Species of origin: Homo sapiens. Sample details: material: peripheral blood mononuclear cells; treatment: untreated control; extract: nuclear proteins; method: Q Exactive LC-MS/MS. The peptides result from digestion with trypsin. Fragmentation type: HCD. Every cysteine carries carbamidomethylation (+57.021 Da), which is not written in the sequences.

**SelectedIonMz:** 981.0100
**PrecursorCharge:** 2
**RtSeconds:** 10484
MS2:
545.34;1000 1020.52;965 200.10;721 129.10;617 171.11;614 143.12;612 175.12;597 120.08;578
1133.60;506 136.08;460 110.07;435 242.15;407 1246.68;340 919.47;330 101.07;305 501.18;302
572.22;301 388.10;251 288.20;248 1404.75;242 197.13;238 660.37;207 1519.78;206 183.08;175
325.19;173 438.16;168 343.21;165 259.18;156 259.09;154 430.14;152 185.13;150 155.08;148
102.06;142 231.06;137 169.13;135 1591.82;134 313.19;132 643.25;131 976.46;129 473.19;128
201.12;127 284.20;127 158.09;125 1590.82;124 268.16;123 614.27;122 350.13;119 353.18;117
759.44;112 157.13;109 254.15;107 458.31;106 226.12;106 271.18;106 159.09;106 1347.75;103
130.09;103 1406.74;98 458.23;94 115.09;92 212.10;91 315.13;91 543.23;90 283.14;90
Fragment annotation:
175.12	y1
288.20	y2
458.31	y4
545.34	y5
660.37	y6
759.44	y7
919.47	y8
1020.52	y9
1133.60	y10
1246.68	y11
1404.75	y13
1519.78	y14
1590.82	y15
171.11	b2
242.15	b3
158.09	y1-NH3
271.18	y2-NH3
353.18	b4-NH3
143.12	a2
157.13	int(LA-CO)
185.13	int(LA)
200.10	int(AQ)
284.20	int(GIL)
313.19	int(LAQ)
315.13	int(QAD)
101.07	Imm-Q
1591.82	y15 M+1
Shortlist:
1. GLAQADGTLITCVDSGILR at M+1	70%
2. GLAQ[Deamidated]ADGTLITCVDSGILR	20%
Protein's organism: Homo sapiens | Observed mass: 1960.005 Da (M+1 peak)